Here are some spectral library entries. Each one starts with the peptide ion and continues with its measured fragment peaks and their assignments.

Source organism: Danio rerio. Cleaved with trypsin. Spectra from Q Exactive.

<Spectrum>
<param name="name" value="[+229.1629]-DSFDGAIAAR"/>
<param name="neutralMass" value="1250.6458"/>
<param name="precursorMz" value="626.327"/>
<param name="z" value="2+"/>
<ms2>
<p mz="100.097" intensity="4"/>
<p mz="102.055" intensity="3"/>
<p mz="110.072" intensity="26"/>
<p mz="112.087" intensity="13" assignment="imm. R-NH3"/>
<p mz="115.087" intensity="6"/>
<p mz="116.071" intensity="10"/>
<p mz="120.081" intensity="4" assignment="imm. F"/>
<p mz="136.076" intensity="13"/>
<p mz="158.093" intensity="27" assignment="y(1)-NH3"/>
<p mz="173.150" intensity="11"/>
<p mz="175.119" intensity="58" assignment="y(1)"/>
<p mz="175.157" intensity="6"/>
<p mz="186.153" intensity="6"/>
<p mz="188.160" intensity="11"/>
<p mz="229.129" intensity="9" assignment="y(2)-NH3"/>
<p mz="229.167" intensity="4"/>
<p mz="230.170" intensity="100" assignment="tag ion"/>
<p mz="246.156" intensity="6" assignment="y(2)"/>
<p mz="248.181" intensity="16"/>
<p mz="253.075" intensity="5"/>
<p mz="273.212" intensity="13"/>
<p mz="287.191" intensity="5"/>
<p mz="300.167" intensity="11" assignment="y(3)-NH3"/>
<p mz="301.242" intensity="4"/>
<p mz="317.193" intensity="4" assignment="y(3)"/>
<p mz="330.234" intensity="4"/>
<p mz="345.197" intensity="28" assignment="b(1)"/>
<p mz="374.223" intensity="4"/>
<p mz="376.276" intensity="21"/>
<p mz="404.232" intensity="3" assignment="a(2)"/>
<p mz="430.282" intensity="4" assignment="y(4)"/>
<p mz="432.229" intensity="6" assignment="b(2)"/>
<p mz="475.344" intensity="4"/>
<p mz="485.703" intensity="3"/>
<p mz="551.301" intensity="5" assignment="a(3)"/>
<p mz="558.336" intensity="57" assignment="y(6)"/>
<p mz="694.324" intensity="25" assignment="b(4)"/>
<p mz="751.345" intensity="32" assignment="b(5)"/>
<p mz="794.389" intensity="15" assignment="a(6)"/>
<p mz="822.382" intensity="34" assignment="b(6)"/>
<p mz="907.461" intensity="22" assignment="y(9)"/>
<p mz="935.472" intensity="4" assignment="b(7)"/>
<p mz="936.470" intensity="5" assignment="b(7) iso1"/>
<p mz="1007.500" intensity="4"/>
<p mz="1078.514" intensity="6"/>
<p mz="1094.540" intensity="12"/>
<p mz="1095.535" intensity="13"/>
<p mz="1097.526" intensity="20"/>
</ms2>
</Spectrum>
Certainty: 99%

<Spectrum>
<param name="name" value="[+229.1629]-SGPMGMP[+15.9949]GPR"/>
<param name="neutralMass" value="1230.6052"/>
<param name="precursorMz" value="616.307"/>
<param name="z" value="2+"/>
<ms2>
<p mz="100.097" intensity="2"/>
<p mz="104.053" intensity="13" assignment="imm. M"/>
<p mz="110.072" intensity="2"/>
<p mz="112.087" intensity="9" assignment="imm. R-NH3"/>
<p mz="113.071" intensity="2"/>
<p mz="114.103" intensity="3"/>
<p mz="115.087" intensity="14"/>
<p mz="116.071" intensity="5"/>
<p mz="140.082" intensity="9"/>
<p mz="143.082" intensity="5" assignment="int P[+15.9949]G-CO"/>
<p mz="155.082" intensity="8" assignment="int GP"/>
<p mz="158.092" intensity="11" assignment="y(1)-NH3"/>
<p mz="171.077" intensity="10" assignment="int P[+15.9949]G"/>
<p mz="172.108" intensity="2"/>
<p mz="173.150" intensity="11"/>
<p mz="175.119" intensity="19" assignment="y(1)"/>
<p mz="175.157" intensity="10"/>
<p mz="186.153" intensity="11"/>
<p mz="188.159" intensity="12"/>
<p mz="201.106" intensity="2"/>
<p mz="212.139" intensity="24"/>
<p mz="215.114" intensity="2"/>
<p mz="229.167" intensity="4"/>
<p mz="230.170" intensity="84" assignment="tag ion"/>
<p mz="236.142" intensity="2"/>
<p mz="248.180" intensity="2"/>
<p mz="255.145" intensity="40" assignment="y(2)-NH3"/>
<p mz="267.145" intensity="4"/>
<p mz="268.129" intensity="2" assignment="int P[+15.9949]GP"/>
<p mz="269.160" intensity="6"/>
<p mz="271.141" intensity="9"/>
<p mz="272.172" intensity="11" assignment="y(2)"/>
<p mz="273.212" intensity="2"/>
<p mz="285.156" intensity="9"/>
<p mz="286.122" intensity="8" assignment="int GPM"/>
<p mz="287.192" intensity="6"/>
<p mz="289.207" intensity="16" assignment="a(1)"/>
<p mz="303.148" intensity="4"/>
<p mz="312.166" intensity="16" assignment="y(3)-NH3"/>
<p mz="317.202" intensity="26" assignment="b(1)"/>
<p mz="329.193" intensity="2" assignment="y(3)"/>
<p mz="335.149" intensity="5"/>
<p mz="343.144" intensity="2" assignment="int GPMG"/>
<p mz="345.197" intensity="11"/>
<p mz="346.229" intensity="8" assignment="a(2)"/>
<p mz="359.212" intensity="2"/>
<p mz="368.193" intensity="6"/>
<p mz="374.224" intensity="30" assignment="b(2)"/>
<p mz="376.276" intensity="7"/>
<p mz="382.209" intensity="19"/>
<p mz="392.270" intensity="4"/>
<p mz="398.186" intensity="8"/>
<p mz="400.220" intensity="3"/>
<p mz="400.275" intensity="4"/>
<p mz="407.204" intensity="4"/>
<p mz="408.188" intensity="9"/>
<p mz="412.165" intensity="5"/>
<p mz="425.214" intensity="93" assignment="y(4)-NH3"/>
<p mz="430.287" intensity="4"/>
<p mz="442.241" intensity="28" assignment="y(4)"/>
<p mz="473.329" intensity="2"/>
<p mz="474.296" intensity="5"/>
<p mz="513.248" intensity="2"/>
<p mz="556.254" intensity="4" assignment="y(5)-NH3"/>
<p mz="557.258" intensity="8"/>
<p mz="560.261" intensity="4"/>
<p mz="573.279" intensity="5" assignment="y(5)"/>
<p mz="574.322" intensity="15" assignment="a(4)"/>
<p mz="602.318" intensity="23" assignment="b(4)"/>
<p mz="602.364" intensity="2"/>
<p mz="607.303" intensity="2" assignment="parent-H2O²⁺"/>
<p mz="630.302" intensity="14" assignment="y(6)"/>
<p mz="631.346" intensity="16" assignment="a(5)"/>
<p mz="633.254" intensity="2"/>
<p mz="635.262" intensity="2"/>
<p mz="658.336" intensity="2"/>
<p mz="659.338" intensity="100" assignment="b(5)"/>
<p mz="685.373" intensity="2"/>
<p mz="714.378" intensity="6"/>
<p mz="761.342" intensity="6" assignment="y(7)"/>
<p mz="762.384" intensity="46" assignment="a(6)"/>
<p mz="773.468" intensity="4"/>
<p mz="790.379" intensity="34" assignment="b(6)"/>
<p mz="841.367" intensity="2" assignment="y(8)-NH3"/>
<p mz="858.395" intensity="17" assignment="y(8)"/>
<p mz="898.386" intensity="5" assignment="y(9)-NH3"/>
<p mz="915.416" intensity="27" assignment="y(9)"/>
<p mz="960.446" intensity="12" assignment="b(8)"/>
<p mz="1002.449" intensity="29"/>
<p mz="1040.454" intensity="2"/>
<p mz="1042.452" intensity="2"/>
<p mz="1056.476" intensity="4"/>
<p mz="1057.467" intensity="16"/>
<p mz="1059.471" intensity="11"/>
<p mz="1074.490" intensity="89"/>
<p mz="1074.611" intensity="4"/>
<p mz="1076.496" intensity="60"/>
<p mz="1076.618" intensity="3"/>
<p mz="1077.495" intensity="66"/>
<p mz="1077.605" intensity="2"/>
</ms2>
</Spectrum>
Certainty: 99%

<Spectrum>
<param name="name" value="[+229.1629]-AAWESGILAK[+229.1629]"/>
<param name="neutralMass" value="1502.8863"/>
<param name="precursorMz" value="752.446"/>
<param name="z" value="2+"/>
<ms2>
<p mz="121.674" intensity="7"/>
<p mz="159.092" intensity="7" assignment="imm. W"/>
<p mz="230.170" intensity="100" assignment="tag ion"/>
<p mz="240.240" intensity="9"/>
<p mz="301.208" intensity="34" assignment="b(1)"/>
<p mz="344.249" intensity="8" assignment="a(2)"/>
<p mz="372.245" intensity="15" assignment="b(2)"/>
<p mz="376.276" intensity="33" assignment="y(1)"/>
<p mz="447.314" intensity="9" assignment="y(2)"/>
<p mz="560.396" intensity="12" assignment="y(3)"/>
<p mz="687.368" intensity="12" assignment="b(4)"/>
<p mz="774.390" intensity="11"/>
<p mz="831.420" intensity="26" assignment="b(6)"/>
<p mz="944.506" intensity="12" assignment="b(7)"/>
<p mz="1057.581" intensity="9" assignment="b(8)"/>
<p mz="1348.760" intensity="10"/>
</ms2>
</Spectrum>
Certainty: 99%